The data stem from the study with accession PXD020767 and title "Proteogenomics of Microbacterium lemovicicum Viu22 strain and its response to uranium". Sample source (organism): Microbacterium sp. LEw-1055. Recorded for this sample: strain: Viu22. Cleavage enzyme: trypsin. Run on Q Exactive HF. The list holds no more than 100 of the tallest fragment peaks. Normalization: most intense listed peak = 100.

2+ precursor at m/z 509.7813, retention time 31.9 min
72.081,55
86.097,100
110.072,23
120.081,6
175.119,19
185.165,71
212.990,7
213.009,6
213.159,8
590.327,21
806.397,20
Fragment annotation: immonium V (72.08); immonium L/I (86.10); y1 (175.12); a2 (185.17); b2 (213.16); y6 (590.33); y8 (806.40)
Sequence: VITDGSLGTR (confidence 90%)
Mass error: +2.5 ppm
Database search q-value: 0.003
Precursor neutral mass: 1017.548 Da
Residues the ladder does not order: V1-I2, T3-D4, G5-T9